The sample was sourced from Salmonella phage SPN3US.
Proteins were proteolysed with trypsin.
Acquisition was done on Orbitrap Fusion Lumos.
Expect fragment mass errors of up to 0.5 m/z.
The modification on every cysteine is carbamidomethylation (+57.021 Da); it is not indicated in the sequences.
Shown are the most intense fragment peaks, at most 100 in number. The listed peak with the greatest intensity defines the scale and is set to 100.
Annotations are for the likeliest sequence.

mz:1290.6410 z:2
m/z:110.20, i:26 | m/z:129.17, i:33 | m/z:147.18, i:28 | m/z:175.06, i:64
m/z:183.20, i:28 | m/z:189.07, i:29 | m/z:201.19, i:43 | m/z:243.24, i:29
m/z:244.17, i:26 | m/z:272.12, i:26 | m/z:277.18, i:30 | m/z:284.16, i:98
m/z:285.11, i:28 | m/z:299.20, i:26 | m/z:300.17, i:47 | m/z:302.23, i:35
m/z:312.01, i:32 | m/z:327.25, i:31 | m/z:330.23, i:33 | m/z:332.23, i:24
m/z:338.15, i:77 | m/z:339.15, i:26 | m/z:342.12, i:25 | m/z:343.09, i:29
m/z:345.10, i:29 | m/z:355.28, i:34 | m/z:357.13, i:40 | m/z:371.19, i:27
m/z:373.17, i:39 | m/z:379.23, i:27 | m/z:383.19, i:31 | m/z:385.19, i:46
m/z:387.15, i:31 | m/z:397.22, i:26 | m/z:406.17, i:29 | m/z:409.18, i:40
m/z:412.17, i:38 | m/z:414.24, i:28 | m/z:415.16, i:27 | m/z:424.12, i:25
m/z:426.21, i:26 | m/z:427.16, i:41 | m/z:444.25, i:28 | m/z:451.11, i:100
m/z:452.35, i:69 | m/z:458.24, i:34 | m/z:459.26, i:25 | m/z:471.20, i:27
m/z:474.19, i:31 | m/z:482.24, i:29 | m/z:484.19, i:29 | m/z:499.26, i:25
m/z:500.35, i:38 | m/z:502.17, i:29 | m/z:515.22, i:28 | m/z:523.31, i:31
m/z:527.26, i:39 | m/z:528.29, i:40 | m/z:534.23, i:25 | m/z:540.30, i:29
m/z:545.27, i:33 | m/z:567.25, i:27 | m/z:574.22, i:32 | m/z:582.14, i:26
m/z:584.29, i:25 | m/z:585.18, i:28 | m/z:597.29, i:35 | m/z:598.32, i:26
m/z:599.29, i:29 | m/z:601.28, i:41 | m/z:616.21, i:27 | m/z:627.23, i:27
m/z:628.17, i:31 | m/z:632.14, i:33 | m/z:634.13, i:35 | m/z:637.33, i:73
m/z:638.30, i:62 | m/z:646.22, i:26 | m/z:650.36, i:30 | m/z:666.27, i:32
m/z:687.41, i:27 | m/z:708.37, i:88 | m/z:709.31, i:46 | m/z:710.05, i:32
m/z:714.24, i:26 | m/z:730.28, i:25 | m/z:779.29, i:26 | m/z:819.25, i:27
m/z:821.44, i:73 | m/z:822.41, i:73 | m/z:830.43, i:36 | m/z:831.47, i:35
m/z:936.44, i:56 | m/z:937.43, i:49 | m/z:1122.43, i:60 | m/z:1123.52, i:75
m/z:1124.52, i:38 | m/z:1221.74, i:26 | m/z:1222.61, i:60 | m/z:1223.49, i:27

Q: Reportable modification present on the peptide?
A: No modifications to list.

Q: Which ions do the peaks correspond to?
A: 175.06 y1, 189.07 b2, 284.16 b3-H2O, 302.23 b3, 338.15 y2, 345.10 a4, 373.17 b4, 412.17 b5-H2O, 451.11 y3, 545.27 b6, 637.33 y4, 646.22 b7, 708.37 y5, 709.31 y5 isotope, 821.44 y6, 936.44 y7, 1122.43 y8, 1221.74 y9

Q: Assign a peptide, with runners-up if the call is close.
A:
  TSLAGDTLDNSNGIVWDLAWLYR (very strong)